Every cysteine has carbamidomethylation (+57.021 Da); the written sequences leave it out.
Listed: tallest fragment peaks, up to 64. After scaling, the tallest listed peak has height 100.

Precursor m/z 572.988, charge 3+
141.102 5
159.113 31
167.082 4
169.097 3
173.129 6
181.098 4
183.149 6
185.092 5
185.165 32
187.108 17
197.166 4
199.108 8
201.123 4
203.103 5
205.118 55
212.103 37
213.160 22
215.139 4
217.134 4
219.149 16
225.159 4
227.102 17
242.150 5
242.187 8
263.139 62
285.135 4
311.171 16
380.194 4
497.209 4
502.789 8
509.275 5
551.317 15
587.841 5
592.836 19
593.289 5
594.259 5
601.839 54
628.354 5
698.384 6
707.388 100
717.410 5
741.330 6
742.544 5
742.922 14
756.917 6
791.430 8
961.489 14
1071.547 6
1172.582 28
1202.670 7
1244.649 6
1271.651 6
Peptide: KLTGMAFRVPTPNVSV
How sure: good, 90%
Lower-ranked matches: none found
Theoretical neutral mass: 1715.9393 Da | Explained intensity: 52% | Cleavages seen: 6 of 15 | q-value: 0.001
Ion assignments: [(181.10, "internal-PT-H2O"), (187.11, "y2-H2O"), (199.11, "internal-PT"), (205.12, "y2"), (212.10, "internal-PN"), (215.14, "internal-LT"), (225.16, "b2-NH3"), (242.19, "b2"), (311.17, "internal-PNV"), (502.79, "b9 2+"), (509.28, "internal-PTPNV"), (551.32, "b10 2+"), (592.84, "b11-H2O 2+"), (601.84, "b11 2+"), (698.38, "b13-H2O 2+"), (707.39, "b13 2+"), (756.92, "b14 2+"), (791.43, "b15-H2O 2+"), (1202.67, "b11")]

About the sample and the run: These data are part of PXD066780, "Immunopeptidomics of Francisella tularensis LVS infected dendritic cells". Measurement was carried out with no protease digestion. The data come from Q Exactive.